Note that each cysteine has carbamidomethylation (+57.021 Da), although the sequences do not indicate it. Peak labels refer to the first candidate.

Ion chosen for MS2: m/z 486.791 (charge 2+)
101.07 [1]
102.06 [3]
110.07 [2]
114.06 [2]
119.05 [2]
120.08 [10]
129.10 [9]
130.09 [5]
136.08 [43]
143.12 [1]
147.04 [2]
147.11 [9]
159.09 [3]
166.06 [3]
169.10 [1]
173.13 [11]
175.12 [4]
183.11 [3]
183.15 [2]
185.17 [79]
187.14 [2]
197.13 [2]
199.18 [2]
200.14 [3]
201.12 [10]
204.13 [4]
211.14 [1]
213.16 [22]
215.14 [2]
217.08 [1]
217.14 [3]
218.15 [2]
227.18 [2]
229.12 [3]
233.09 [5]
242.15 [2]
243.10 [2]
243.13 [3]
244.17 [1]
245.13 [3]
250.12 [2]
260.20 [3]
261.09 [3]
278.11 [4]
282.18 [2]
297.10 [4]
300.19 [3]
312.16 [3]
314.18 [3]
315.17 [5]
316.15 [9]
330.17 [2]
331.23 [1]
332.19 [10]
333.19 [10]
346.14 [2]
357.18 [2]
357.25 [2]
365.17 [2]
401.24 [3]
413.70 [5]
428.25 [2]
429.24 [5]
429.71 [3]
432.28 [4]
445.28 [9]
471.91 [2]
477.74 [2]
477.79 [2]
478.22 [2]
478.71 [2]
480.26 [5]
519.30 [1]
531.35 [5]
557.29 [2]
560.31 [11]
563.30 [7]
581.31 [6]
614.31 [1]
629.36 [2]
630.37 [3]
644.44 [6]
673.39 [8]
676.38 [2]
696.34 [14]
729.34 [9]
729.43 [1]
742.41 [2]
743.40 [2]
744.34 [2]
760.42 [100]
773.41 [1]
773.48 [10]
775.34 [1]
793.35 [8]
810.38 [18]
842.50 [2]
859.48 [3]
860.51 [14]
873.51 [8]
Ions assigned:
- 147.11: y1
- 204.13: y2
- 332.19: y3
- 445.28: y4
- 560.31: y5
- 673.39: y6
- 760.42: y7
- 873.51: y8
- 213.16: b2
- 300.19: b3
- 129.10: y1-H2O
- 130.09: y1-NH3
- 314.18: y3-H2O
- 315.17: y3-NH3
- 428.25: y4-NH3
- 742.41: y7-H2O
- 743.40: y7-NH3
- 282.18: b3-H2O
- 185.17: a2
- 477.79: precursor-H2O++
- 229.12: internal-LD
- 242.15: internal-IQ
- 316.15: internal-SLD
- 357.18: internal-DIQ
- 429.24: internal-ISLD
- 101.07: Q immonium
Best hit: VISLDIQGK
Posterior probability: 99%
Other possibilities: nothing close
Mods: none | Elemental formula: C43H77N11O14 | Calculated mass: 971.5651 Da | Matched intensity: 50% | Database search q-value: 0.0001 | Precursor neutral mass: 971.567 Da
Likely also present: LSEIVTLAK, 2+, precursor 487.30. Ions: b2 201.12, y2 218.15, b3 330.17, y3 331.23, y4 432.28, y5 531.35, y6 644.44, y7 773.48, y8 860.51

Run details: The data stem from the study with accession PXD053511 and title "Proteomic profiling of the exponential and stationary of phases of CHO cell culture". Origin (species): Cricetulus griseus. The sample: strain: CHO-K1GS (non-antibody producing); material: cell pellet; medium: CD FortiCHO with 4 mM L-glutamine; treatment: cycloheximide before harvest; dose: 100 µg/ml for 5 min; time: 96 h (exponential phase). Protease used: trypsin. Instrument: Orbitrap Eclipse (fragmentation by HCD).